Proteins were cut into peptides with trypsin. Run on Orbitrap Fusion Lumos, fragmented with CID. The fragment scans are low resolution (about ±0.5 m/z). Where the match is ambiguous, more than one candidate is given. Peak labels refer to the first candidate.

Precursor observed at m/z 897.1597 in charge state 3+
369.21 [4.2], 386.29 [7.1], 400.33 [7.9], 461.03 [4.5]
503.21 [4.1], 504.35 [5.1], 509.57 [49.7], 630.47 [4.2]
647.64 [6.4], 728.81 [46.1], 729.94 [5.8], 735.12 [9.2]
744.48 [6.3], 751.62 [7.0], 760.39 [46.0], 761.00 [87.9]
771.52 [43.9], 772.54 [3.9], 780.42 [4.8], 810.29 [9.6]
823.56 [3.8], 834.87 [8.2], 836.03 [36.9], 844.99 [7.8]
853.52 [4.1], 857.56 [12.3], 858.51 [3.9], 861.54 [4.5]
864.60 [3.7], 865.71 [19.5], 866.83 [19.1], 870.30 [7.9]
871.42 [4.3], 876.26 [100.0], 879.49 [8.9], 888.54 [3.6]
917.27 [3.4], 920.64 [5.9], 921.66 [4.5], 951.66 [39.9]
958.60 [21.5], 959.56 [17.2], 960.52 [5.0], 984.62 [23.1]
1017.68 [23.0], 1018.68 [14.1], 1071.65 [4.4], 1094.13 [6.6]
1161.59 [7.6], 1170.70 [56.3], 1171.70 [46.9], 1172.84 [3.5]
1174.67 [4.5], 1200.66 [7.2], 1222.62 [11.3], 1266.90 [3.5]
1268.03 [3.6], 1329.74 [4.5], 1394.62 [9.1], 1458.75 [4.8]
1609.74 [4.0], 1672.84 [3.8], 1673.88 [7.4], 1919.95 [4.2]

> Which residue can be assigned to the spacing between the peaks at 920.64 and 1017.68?
A difference of 97.04 is observed; it matches proline (P), residue mass 97.05.

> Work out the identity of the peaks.
- 369.21: y(3)
- 823.56: y(5)
- 920.64: y(6)
- 461.03: y(6) 2+
- 1017.68: y(7)
- 509.57: y(7) 2+
- 647.64: y(9) 2+
- 760.39: y(11) 2+
- 917.27: y(14) 2+
- 630.47: b(4)
- 744.48: b(5)
- 857.56: b(6)
- 958.60: b(7)
- 1170.70: b(9)
- 1672.84: b(13)
- 751.62: y(11)-H2O 2+
- 1200.66: b(18)-H2O 2+
- 858.51: b(6) isotope
- 1018.68: y(7) isotope
- 1171.70: b(9) isotope

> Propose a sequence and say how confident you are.
[+229.1629]-LSSLNLTPDPEM[+15.9949]EPPPK[+229.1629]PPR
Assignment confidence: 99%